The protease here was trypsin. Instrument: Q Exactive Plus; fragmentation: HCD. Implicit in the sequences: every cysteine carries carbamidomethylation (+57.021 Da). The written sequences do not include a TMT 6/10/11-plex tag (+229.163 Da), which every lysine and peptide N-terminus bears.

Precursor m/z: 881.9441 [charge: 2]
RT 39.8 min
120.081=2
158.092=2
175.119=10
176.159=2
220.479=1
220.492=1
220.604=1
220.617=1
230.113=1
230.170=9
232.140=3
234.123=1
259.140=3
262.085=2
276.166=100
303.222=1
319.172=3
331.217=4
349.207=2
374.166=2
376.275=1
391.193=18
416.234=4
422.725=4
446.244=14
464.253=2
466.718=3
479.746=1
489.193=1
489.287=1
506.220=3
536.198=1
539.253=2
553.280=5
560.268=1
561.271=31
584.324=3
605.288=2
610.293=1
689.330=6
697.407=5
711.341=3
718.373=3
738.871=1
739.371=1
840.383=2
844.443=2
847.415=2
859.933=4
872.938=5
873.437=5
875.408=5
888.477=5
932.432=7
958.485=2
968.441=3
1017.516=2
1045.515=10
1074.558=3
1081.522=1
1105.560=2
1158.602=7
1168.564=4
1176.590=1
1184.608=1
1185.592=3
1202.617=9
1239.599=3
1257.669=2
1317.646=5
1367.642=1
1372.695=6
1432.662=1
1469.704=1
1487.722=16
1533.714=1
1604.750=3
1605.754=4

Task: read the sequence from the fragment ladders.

A neutral mass of 1761.874 Da follows from the precursor at m/z 881.9441 with charge 2+.

y ions read from the C-terminal end; the starting point is water plus a proton (19.018):
y1 175.119: +156.101 = R
y2 276.166: +101.047 = T
y3 391.193: +115.027 = D
y4 506.220: +115.027 = D
y5 605.288: +99.068 = V
y6 718.373: +113.085 = L/I
y8 888.477: +170.104 = a gap that fits A + V, or G + L/I (order open)
y9 1074.558: +186.081 = W
y10 1202.617: +128.059 = Q
y11 1317.646: +115.029 = D
y12 1432.662: +115.016 = D
Subtracting the last y ion from MH+: 330.22 = T with the terminal +229.16

b series, read from the N-terminus, beginning at a proton (1.007):
b1 331.217: +330.210 = T with the terminal +229.16
b2 446.244: +115.027 = D
b3 561.271: +115.027 = D
b4 689.330: +128.059 = Q
b5 875.408: +186.078 = W
b6 932.432: +57.024 = G
b7 1045.515: +113.083 = L/I
b8 1158.602: +113.087 = L/I
b9 1257.669: +99.067 = V
b10 1372.695: +115.026 = D
b11 1487.722: +115.027 = D
Remaining mass between the last b ion and MH+ - H2O: 257.15 = a gap that fits R + T (order open)

The peptide in the match is TDDQWGIIVDDTR, at 1761.874 Da by calculation. Caveat: nothing in these steps tells L from I.

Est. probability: 99%
Assigned peaks:
175.12,y1
276.17,y2
391.19,y3
506.22,y4
605.29,y5
718.37,y6
416.23,y7(2+)
888.48,y8
1074.56,y9
1202.62,y10
1317.65,y11
1432.66,y12
331.22,b1
446.24,b2
561.27,b3
689.33,b4
875.41,b5
932.43,b6
1045.52,b7
1158.60,b8
1257.67,b9
1372.70,b10
1487.72,b11
158.09,y1-NH3
259.14,y2-NH3
374.17,y3-NH3
489.19,y4-NH3
1184.61,y10-H2O
1185.59,y10-NH3
1469.70,b11-H2O
303.22,a1
847.42,a5
1017.52,a7
872.94,precursor-H2O(2+)
873.44,precursor-NH3(2+)
230.17,whole tag